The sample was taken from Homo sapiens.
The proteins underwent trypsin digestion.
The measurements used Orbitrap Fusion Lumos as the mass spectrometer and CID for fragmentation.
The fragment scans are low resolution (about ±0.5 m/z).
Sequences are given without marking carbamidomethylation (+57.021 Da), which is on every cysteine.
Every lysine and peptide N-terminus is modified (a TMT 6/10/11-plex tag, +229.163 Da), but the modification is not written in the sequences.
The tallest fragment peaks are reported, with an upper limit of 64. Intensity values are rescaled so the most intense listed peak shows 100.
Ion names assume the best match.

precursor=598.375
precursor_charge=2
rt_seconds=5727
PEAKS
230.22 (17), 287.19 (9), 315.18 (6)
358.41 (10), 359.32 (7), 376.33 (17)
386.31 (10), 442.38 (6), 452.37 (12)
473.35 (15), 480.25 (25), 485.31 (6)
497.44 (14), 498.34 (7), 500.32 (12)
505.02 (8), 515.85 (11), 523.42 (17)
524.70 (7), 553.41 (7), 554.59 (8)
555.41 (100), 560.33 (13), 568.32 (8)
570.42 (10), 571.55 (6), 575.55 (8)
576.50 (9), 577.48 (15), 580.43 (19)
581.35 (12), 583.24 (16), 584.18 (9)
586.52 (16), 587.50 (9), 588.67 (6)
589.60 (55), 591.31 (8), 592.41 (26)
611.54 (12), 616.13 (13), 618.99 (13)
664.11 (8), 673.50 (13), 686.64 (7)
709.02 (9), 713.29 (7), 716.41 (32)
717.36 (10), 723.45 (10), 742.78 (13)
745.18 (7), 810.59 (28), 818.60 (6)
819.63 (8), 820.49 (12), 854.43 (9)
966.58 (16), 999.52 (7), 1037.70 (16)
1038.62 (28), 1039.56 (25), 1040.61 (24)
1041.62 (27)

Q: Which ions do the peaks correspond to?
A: 376.33 is y1 +K | 523.42 is y2 +F | 723.45 is y4 +SL | 810.59 is y5 +S | 287.19 is b1 +G | 386.31 is b2 +V | 473.35 is b3 +S | 560.33 is b4 +S | 673.50 is b5 +L | 820.49 is b6 +F | 358.41 is a2 or y1-H2O | 589.60 is parent-H2O^2

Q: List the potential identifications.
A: GVSSLFK
Certainty: 0.99

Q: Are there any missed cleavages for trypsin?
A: No missed sites.